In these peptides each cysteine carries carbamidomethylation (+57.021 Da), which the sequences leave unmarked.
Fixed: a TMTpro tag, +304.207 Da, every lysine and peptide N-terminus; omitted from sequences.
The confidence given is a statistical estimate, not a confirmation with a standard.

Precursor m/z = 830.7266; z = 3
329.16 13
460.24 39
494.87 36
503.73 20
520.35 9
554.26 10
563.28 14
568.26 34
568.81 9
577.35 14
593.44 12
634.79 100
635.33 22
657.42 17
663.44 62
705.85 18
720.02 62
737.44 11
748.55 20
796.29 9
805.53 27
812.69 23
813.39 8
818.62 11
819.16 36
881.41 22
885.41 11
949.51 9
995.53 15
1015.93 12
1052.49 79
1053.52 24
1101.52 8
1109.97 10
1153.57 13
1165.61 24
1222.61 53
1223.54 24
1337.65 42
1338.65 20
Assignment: NTHFDSFDGIGNGSNYSTPR
Estimated confidence: firm, 99%
Calculated monoisotopic mass: 2489.1532 Da | Precursor mass error: +1.9 ppm | Bond coverage: 12 of 19 | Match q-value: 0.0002 | From protein: D-alanyl-D-alanine carboxypeptidase (KY5_4136c, A0A291QCF1) | Measured neutral mass: 2489.158 Da | Stretches of unproven order: N1-T2, F4-S6, G13-S14, N15-Y16, S17-T18, P19-R20
Matched peaks:
- b3^2, 329.16
- y4, 460.24
- b6^2, 503.73
- b2, 520.35
- b7^2, 577.35
- b8^2, 634.79
- b3, 657.42
- b9^2, 663.44
- b10^2, 720.02
- y6, 737.44
- b11^2, 748.55
- b12^2, 805.53
- y8, 881.41
- y9, 995.53
- b16^2, 1015.93
- y10, 1052.49
- y10 isotope, 1053.52
- b18^2, 1109.97
- b7, 1153.57
- y11, 1165.61
- y12, 1222.61
- y12 isotope, 1223.54
- y13, 1337.65
- y13 isotope, 1338.65

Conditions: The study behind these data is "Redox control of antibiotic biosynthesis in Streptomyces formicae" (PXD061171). The sample derives from Streptomyces formicae. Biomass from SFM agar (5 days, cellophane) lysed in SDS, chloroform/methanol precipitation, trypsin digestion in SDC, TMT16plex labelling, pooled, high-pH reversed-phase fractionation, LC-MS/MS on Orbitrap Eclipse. Sample conditions: material: whole-cell biomass; medium: SFM agar; time: 5 days growth. Proteins were digested with trypsin. These are CID spectra acquired on Orbitrap Eclipse. Fragments were measured at unit resolution, so match them within 0.5 m/z.